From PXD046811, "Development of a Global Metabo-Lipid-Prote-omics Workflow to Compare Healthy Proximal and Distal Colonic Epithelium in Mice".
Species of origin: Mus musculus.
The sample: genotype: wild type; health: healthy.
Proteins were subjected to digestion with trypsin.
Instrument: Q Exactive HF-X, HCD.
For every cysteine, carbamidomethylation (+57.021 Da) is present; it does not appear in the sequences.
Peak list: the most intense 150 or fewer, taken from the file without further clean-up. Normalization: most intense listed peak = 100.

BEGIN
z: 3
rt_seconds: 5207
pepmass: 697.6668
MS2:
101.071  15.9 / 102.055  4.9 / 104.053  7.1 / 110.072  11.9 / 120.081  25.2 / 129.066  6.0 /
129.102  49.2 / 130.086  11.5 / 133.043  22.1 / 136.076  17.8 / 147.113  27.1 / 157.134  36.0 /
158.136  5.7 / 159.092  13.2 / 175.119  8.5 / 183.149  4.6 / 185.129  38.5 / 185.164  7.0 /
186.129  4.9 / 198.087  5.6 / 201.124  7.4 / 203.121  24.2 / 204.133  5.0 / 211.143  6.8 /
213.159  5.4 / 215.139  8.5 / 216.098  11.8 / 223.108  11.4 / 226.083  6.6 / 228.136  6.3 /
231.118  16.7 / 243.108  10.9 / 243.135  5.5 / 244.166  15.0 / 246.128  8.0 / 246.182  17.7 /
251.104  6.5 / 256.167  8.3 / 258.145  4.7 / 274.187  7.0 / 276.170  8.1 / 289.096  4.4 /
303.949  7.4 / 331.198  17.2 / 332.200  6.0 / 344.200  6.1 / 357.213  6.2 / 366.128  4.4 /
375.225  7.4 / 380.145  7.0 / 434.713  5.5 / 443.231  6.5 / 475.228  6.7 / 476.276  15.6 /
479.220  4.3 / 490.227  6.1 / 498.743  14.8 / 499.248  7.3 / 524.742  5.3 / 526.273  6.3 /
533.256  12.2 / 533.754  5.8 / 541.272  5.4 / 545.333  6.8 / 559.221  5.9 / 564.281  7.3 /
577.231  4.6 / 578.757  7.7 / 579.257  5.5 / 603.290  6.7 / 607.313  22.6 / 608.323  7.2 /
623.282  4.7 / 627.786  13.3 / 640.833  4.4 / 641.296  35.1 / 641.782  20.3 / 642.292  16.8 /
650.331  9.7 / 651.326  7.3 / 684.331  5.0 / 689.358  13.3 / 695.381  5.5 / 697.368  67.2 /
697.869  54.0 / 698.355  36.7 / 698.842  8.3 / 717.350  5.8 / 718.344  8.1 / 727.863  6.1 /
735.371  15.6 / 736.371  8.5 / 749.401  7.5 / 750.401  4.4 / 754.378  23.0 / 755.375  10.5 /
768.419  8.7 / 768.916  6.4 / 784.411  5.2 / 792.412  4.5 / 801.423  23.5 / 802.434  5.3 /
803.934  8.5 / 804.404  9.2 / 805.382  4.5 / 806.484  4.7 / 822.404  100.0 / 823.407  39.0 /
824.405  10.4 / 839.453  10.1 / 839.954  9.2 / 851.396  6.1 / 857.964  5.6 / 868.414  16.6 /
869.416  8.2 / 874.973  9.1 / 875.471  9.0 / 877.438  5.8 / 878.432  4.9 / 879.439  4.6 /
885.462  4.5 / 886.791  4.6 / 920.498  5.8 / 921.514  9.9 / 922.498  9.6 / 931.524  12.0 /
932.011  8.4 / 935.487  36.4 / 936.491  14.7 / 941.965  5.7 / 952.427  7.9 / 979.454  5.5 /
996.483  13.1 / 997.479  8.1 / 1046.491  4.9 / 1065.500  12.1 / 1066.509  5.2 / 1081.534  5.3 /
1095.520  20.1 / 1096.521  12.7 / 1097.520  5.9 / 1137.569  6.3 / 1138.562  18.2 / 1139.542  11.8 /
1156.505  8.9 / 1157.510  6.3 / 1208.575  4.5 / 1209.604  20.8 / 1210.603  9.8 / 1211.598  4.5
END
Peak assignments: 147.113 y1 +K, 246.182 y2 +V, 375.225 y3 +E, 476.276 y4 +T, 607.313 y5 +M, 735.371 y6 +Q, 822.404 y7 +S, 935.487 y8 +I, 1095.520 y9 +C, 276.170 b2 +KF, 526.273 b4 +SY, 641.296 b5 +D, 754.378 b6 +L, 868.414 b7 +N, 434.713 b7²⁺, 996.483 b8 +Q, 498.743 b8²⁺, 1156.505 b9 +C, 578.757 b9²⁺, 129.102 y1-H2O, 130.086 y1-NH3, 357.213 y3-H2O, 718.344 y6-NH3, 804.404 y7-H2O, 805.382 y7-NH3, 603.290 y10-H2O²⁺, 623.282 b5-H2O, 851.396 b7-NH3, 979.454 b8-NH3, 490.227 b8-NH3²⁺, 366.128 int SYD, 101.071 imm Q, 102.055 imm E, 104.053 imm M, 120.081 imm F, 133.043 imm C(cam), 136.076 imm Y, 499.248 b8²⁺+i, 579.257 b9²⁺+i, 736.371 y6+i, 755.375 b6+i, 823.407 y7+i, 824.405 y7+2i, 869.416 b7+i, 936.491 y8+i, 997.479 b8+i, 1096.521 y9+i, 1097.520 y9+2i, 1157.510 b9+i
Candidate: KFSYDLNQCISQMTEVK (99%)
Calculated monoisotopic mass: 2089.9813 Da | Backbone bonds with an ion: 14 of 16 | Precursor neutral mass: 2089.979 Da | Order taken from the database: K1-F2, S3-Y4